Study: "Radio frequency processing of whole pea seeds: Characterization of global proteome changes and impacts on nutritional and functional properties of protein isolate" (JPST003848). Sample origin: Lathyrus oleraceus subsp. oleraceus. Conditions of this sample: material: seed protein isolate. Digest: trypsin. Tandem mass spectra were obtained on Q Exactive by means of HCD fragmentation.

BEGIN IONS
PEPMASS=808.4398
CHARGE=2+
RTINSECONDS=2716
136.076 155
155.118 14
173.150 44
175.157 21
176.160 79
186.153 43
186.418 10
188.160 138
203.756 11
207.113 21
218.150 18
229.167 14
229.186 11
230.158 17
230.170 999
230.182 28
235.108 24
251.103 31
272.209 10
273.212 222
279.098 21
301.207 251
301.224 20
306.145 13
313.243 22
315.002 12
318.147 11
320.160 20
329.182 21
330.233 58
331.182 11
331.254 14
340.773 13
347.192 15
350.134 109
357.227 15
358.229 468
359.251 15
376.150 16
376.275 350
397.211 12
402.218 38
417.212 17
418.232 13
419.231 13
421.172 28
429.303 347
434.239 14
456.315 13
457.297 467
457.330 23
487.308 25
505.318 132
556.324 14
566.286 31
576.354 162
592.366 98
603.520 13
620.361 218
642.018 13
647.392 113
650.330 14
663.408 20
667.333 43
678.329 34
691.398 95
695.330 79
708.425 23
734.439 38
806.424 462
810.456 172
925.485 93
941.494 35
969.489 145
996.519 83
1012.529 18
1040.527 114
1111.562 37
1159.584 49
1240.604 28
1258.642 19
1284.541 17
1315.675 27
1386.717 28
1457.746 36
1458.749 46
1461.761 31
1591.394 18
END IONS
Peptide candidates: {"[TMT6plex]-AGVYADYAAEK[TMT6plex]": 0.99}
Elemental formula: C68[13C]8H116N14[15N]2O22 | Theoretical neutral mass: 1614.8659 Da | Protein: Late embryogenesis abundant protein ECP63-like domain-containing protein (KIW84_031478, A0A9D4XRX4) | Residues: 125-135 | Residues whose order the peaks leave open: none
Fragment matches:
230.170: tag ion
358.229: b2
457.297: b3
806.424: b6
376.275: y1
429.303: a3
301.207: b1
273.212: a1
620.361: b4
810.456: y5
576.354: y3
136.076: immonium Y
969.489: b7
505.318: y2
1040.527: b8
647.392: y4
350.134: int YAD
592.366: a4
691.398: b5
925.485: y6
996.519: y7
330.233: a2
1159.584: y8
1111.562: b9
941.494: a7
251.103: int DY-CO
1240.604: b10
421.172: int ADYA
1315.675: y10
487.308: y2-H2O
235.108: int YA
207.113: int YA-CO
279.098: int DY
320.160: int GVY
1258.642: y9
1012.529: a8
359.251: y1-NH3
306.145: int YAA